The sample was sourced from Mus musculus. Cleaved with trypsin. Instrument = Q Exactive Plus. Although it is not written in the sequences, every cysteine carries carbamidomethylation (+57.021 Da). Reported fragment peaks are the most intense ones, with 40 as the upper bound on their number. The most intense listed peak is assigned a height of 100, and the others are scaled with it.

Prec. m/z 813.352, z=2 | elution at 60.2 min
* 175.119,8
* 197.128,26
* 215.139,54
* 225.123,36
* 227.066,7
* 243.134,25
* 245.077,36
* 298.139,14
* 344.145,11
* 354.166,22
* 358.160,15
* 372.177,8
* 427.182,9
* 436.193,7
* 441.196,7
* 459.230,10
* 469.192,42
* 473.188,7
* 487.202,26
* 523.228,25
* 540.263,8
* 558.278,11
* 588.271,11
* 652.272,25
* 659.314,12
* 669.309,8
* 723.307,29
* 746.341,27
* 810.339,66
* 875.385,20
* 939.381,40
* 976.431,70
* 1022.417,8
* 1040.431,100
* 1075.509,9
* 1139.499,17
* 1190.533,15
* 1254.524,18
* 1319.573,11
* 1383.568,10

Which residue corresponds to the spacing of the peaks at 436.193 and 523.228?
Observed 87.035, residue mass 87.032, matched to serine (S).

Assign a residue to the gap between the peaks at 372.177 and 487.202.
Observed 115.025, residue mass 115.027, matched to aspartate (D).

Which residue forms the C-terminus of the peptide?
R (arginine).

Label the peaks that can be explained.
175.119 = y1, 215.139 = a2, 225.123 = b2-H2O, 227.066 = internal ED-H2O, 243.134 = b2, 245.077 = internal ED, 344.145 = internal EDV, 354.166 = b3-H2O, 358.160 = internal LED, 372.177 = b3, 436.193 = y3, 459.230 = y4-CH4SO, 469.192 = b4-H2O, 487.202 = b4, 523.228 = y4, 588.271 = y5-CH4SO, 652.272 = y5, 659.314 = y6-CH4SO, 669.309 = b6-H2O, 723.307 = y6, 746.341 = y7-CH4SO, 810.339 = y7, 875.385 = y8-CH4SO, 939.381 = y8, 976.431 = y9-CH4SO, 1022.417 = y9-H2O, 1040.431 = y9, 1139.499 = y10, 1190.533 = y11-CH4SO, 1254.524 = y11, 1319.573 = y12-CH4SO, 1383.568 = y12

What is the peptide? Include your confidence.
ELEDVTESAESM[+15.9949]NR (confidence 99%)